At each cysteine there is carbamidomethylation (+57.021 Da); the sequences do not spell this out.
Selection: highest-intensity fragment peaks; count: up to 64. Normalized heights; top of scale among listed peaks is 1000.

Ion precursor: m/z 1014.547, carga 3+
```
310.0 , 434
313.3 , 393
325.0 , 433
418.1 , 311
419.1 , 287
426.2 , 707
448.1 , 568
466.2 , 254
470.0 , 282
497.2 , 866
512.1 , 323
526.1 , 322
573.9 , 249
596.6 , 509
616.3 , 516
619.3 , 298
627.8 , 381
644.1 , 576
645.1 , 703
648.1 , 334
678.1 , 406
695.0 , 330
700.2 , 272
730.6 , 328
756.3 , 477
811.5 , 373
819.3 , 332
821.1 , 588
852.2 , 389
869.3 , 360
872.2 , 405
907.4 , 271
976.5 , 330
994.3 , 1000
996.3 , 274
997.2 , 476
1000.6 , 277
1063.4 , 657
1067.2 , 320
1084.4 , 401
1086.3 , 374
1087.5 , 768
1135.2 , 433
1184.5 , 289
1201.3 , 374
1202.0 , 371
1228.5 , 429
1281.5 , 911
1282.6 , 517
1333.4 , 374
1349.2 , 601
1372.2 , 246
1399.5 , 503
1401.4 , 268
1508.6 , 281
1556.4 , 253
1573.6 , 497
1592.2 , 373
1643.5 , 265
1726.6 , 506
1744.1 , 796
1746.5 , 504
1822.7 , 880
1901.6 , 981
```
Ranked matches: {"NFDEILRVVDSLQLTGTKPVATPVDWK": "90%"}
Chemical formula: C138H221N35O42; Intensity explained: 22%; Bond coverage: 11 of 26; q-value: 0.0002; Protein match: Peroxiredoxin-6 (Prdx6, O08709); Stretches of unproven order: F2-D3, E4-I5, L6-V9, S11-L12, Q13-L14, G16-T17, K18-T22, P23-V24, D25-K27
Peaks accounted for: 1901.6 b_17 | 821.1 y_15^2+ | 644.1 y_5 | 448.1 y_3 | 1399.5 y_13 | 872.2 b_15^2+ | 1201.3 b_10 | 1333.4 y_24^2+ | 1086.3 b_9 | 976.5 y_26^3+ | 619.3 b_5 | 1184.5 b_10-NH3 | 700.2 y_13^2+ | 1401.4 b_12

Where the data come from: The sample was obtained from Mus musculus. The protease used was trypsin. The measurements were made on LTQ Orbitrap Velos. The fragment scans are low resolution (about ±0.5 m/z).